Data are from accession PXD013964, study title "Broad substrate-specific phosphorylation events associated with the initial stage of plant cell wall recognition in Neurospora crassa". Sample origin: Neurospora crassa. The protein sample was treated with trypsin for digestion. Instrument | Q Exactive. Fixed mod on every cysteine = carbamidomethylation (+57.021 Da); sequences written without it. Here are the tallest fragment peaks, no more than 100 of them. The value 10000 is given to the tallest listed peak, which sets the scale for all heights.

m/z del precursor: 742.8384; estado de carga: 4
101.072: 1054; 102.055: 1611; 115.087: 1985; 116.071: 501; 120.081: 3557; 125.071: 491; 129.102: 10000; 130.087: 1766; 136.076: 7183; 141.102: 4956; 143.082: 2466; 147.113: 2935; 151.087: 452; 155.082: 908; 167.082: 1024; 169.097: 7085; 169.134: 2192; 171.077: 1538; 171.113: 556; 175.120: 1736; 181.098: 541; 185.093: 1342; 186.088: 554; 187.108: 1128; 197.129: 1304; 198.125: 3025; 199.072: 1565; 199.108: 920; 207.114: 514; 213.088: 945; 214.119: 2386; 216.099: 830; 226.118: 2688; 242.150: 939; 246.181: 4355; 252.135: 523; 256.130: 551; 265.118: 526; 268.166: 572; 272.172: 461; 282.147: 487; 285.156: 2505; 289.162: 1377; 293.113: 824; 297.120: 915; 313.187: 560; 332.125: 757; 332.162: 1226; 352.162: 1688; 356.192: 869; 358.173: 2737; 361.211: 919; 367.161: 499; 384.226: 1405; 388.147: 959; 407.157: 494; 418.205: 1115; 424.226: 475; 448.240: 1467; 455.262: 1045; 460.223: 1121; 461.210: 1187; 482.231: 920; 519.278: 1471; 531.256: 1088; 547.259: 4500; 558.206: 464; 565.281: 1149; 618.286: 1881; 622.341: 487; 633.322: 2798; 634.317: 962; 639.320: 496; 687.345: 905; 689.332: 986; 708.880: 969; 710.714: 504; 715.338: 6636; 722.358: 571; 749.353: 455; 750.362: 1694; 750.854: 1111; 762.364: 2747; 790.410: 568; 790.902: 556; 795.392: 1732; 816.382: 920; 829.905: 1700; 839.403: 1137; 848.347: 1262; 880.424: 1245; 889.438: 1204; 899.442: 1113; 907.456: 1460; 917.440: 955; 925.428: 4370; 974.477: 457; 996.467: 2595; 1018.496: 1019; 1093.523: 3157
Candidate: KS(ph)FDASAANVRPFSESTPAYENASDVK
Confidence in the match: 80%
Alternative assignments: KSFDAS(ph)AANVRPFSESTPAYENASDVK (prob. 20%)
Source protein: Oligopeptide transporter (NCU09874, Q7S240)
Measured neutral mass: 2967.324 Da
Matched peaks, assuming the first: 129.10 is y1-18, 136.08 is imm. Y, 547.26 is y10^2, 925.43 is y8, 246.18 is y2, 120.08 is imm. F, 1093.52 is y10, 198.13 is b2-98, 147.11 is y1, 633.32 is y6, 762.36 is y7, 996.47 is y9, 285.16 is int(ANV), 618.29 is b6-98, 130.09 is y1-17, 795.39 is b15-98^2, 102.06 is imm. E, 519.28 is y5, 448.24 is y4, 332.16 is int(PFS), 889.44 is b17-98^2, 460.22 is b4-98, 531.26 is b5-98, 689.33 is b7-98, 388.15 is int(NASD), 361.21 is y3, 687.35 is b13-98^2, 356.19 is int(AANV), 407.16 is int(YEN), 558.21 is b4